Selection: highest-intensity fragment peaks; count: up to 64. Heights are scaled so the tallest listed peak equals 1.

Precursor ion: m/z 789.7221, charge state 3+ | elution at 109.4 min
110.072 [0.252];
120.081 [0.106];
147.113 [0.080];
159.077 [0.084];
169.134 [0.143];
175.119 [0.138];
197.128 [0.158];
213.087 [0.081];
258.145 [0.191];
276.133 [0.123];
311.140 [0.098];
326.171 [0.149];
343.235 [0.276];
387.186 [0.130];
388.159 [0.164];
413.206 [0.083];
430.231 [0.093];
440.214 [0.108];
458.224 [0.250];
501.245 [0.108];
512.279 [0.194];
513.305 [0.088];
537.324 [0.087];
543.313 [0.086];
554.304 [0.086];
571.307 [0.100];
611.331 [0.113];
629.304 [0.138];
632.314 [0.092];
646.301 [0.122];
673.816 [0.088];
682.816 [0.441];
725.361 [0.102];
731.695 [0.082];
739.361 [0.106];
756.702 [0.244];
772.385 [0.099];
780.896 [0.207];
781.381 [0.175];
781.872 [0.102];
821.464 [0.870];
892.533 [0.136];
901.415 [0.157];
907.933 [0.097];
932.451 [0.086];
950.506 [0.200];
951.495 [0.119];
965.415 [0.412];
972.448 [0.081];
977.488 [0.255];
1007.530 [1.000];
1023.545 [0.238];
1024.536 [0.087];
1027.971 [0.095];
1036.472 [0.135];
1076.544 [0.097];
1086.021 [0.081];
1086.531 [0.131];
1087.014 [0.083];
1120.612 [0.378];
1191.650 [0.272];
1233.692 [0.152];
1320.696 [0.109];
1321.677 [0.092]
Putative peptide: VPVQETEHSFHVGLQLC[+57.0215]SSGR
How sure: 0.90
Calculated mass: 2366.1437 Da; Precursor error: +0.3 ppm; Cleavages seen: 9 of 20; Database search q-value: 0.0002; Residues whose order the peaks leave open: T6-H11, G13-L14, Q15-G20
Annotated peaks:
- 110.07: imm(H)
- 120.08: imm(F)
- 169.13: a2
- 175.12: y1
- 197.13: b2
- 646.30: b11++
- 756.70: y20+++
- 772.39: b14-NH3++
- 780.90: b14++
- 907.93: y16++
- 972.45: y17++
- 977.49: y9
- 1027.97: y18-NH3++
- 1036.47: y18++
- 1076.54: y10
- 1086.02: y19++
- 1086.53: y19++ M+1

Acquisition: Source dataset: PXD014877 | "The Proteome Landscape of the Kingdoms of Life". Sample details: organism: Gallus gallus; fraction: high-pH fraction 7. Digestion was done with trypsin. Setup: Q Exactive, HCD.